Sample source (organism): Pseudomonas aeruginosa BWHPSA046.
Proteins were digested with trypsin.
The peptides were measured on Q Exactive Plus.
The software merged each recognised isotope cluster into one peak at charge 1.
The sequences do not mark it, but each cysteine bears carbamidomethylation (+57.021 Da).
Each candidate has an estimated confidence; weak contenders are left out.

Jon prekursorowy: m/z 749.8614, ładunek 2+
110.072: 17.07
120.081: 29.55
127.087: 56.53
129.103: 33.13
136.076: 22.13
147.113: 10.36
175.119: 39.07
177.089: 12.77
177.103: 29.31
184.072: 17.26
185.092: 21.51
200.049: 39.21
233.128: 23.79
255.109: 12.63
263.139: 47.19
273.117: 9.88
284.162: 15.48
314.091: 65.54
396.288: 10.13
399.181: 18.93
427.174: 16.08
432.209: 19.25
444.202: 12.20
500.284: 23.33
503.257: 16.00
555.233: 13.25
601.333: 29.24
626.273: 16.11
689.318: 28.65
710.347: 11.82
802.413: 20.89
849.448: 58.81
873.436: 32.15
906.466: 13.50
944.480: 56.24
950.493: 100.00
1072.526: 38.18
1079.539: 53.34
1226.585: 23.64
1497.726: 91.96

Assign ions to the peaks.
y1 +R: 175.119
y4 +PVE: 500.284
y5 +T: 601.333
y7 +TF: 849.448
y8 +T: 950.493
y9 +E: 1079.539
b4: 273.117
b3-H2O: 184.072
b4-H2O: 255.109
imm(F): 120.081

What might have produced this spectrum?
GGSAFETTFTPVER
Match probability: 99%
Runners-up: none close